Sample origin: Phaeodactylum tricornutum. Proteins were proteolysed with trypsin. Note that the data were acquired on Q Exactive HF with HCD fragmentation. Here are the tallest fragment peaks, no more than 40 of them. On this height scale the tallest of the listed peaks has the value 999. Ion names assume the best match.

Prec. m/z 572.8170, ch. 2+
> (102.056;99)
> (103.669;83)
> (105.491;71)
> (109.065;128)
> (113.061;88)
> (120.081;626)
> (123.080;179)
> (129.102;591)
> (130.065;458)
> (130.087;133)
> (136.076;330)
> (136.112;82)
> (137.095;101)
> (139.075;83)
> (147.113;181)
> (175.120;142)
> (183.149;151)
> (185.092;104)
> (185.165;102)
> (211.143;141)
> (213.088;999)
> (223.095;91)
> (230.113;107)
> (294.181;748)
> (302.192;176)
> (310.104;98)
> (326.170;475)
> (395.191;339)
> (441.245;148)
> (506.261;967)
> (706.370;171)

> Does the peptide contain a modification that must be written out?
The answer is no.

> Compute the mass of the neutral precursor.
The calculation (m/z − 1.00728) × 2 returns 1143.619 Da.

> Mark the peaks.
147.113 → y1 +K
294.181 → y2 +F
506.261 → y4 +PD
706.370 → y6 +SI
211.143 → b2 +LP
326.170 → b3 +D
129.102 → y1-H2O
130.087 → y1-NH3
183.149 → a2
185.092 → PD-CO internal
213.088 → PD internal
120.081 → imm(F)

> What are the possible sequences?
* LPDISIPDFK [0.99]